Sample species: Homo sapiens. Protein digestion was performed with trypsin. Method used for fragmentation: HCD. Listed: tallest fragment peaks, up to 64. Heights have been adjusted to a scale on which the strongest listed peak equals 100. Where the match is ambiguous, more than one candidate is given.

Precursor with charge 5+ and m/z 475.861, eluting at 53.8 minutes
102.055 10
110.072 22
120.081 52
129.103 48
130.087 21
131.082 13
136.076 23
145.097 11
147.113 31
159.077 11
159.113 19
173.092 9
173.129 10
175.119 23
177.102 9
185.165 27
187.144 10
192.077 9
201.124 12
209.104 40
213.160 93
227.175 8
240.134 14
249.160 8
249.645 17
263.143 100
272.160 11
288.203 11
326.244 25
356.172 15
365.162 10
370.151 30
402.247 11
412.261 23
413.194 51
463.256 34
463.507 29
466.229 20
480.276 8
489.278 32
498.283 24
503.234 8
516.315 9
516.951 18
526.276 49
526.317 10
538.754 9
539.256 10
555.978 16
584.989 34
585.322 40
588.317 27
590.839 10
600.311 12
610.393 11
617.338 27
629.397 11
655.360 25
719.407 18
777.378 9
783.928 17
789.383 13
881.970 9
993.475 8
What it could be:
1. AHFGLPSVEKEEVEGRPPIGVK, 99%
Modifications: none
Elemental formula: C107H171N29O32
Matched intensity: 43%
Protein's organism: Homo sapiens
Precursor neutral mass: 2374.269 Da
Order not fixed by the main ion series: A1-H2, V13-E14, G15-R16, P17-V21
Marked peaks: [(102.055, "immonium E"), (110.072, "immonium H"), (120.081, "immonium F"), (129.103, "y1-H2O"), (130.087, "y1-NH3"), (147.113, "y1"), (209.104, "b2"), (356.172, "b3"), (412.261, "y8^2"), (413.194, "b4"), (498.283, "a5"), (526.276, "b5"), (526.317, "y10^2"), (555.978, "y15^3"), (584.989, "y16^3"), (585.322, "y16^3 isotope"), (590.839, "y11^2"), (610.393, "y6"), (617.338, "y17^3"), (655.360, "y12^2"), (719.407, "y13^2"), (783.928, "y14^2")]